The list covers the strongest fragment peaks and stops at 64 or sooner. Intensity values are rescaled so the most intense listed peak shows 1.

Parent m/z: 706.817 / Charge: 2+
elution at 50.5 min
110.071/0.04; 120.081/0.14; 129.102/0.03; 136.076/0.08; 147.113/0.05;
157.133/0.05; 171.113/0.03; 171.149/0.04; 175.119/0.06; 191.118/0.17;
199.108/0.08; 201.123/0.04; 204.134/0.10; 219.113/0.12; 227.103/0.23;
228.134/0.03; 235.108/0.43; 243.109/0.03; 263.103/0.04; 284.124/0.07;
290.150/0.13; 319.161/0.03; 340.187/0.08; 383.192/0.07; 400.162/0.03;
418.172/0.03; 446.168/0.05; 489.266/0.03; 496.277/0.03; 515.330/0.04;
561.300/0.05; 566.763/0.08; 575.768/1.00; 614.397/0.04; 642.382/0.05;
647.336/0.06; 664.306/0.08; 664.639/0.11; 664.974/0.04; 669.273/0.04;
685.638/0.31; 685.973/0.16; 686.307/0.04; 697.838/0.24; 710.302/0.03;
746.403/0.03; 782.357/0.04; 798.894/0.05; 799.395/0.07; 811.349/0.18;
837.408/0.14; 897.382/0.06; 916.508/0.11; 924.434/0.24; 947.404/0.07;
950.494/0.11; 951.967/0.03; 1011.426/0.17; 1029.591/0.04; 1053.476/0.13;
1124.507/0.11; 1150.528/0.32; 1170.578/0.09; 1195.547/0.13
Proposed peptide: DFPELTM[Dioxidation]EVDGK (confidence 90%)
Theoretical neutral mass: 1411.6177 Da
Bond coverage: 8 of 11
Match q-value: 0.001
Measured neutral mass: 1411.619 Da
Order taken from the database: D1-F2, M7-V9
Assignments:
120.081,imm. F
129.102,y1-H2O
147.113,y1
199.108,internal PE-CO
204.134,y2
227.103,internal PE
235.108,a2
263.103,b2
319.161,y3
340.187,internal PEL
566.763,y10-H2O^2
575.768,y10^2
710.302,y6
811.349,y7
924.434,y8
1053.476,y9
1150.528,y10

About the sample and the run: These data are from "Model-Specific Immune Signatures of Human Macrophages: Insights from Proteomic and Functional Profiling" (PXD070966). Sample from Homo sapiens. Cells lysed in RIPA buffer with protease and phosphatase inhibitors; 25 µg protein digested with the iST kit (trypsin, 2 h) on a PreON robot; label-free LC-MS/MS on an Orbitrap Exploris 480. The sample: material: PBMC-derived macrophages; treatment: IFN-gamma; dose: 10 ng/mL; time: 48 h; medium: RPMI-1640 with 5% human serum and M-CSF. Digestion was done with trypsin. Mass spectrometer Orbitrap Exploris 480, fragmentation HCD.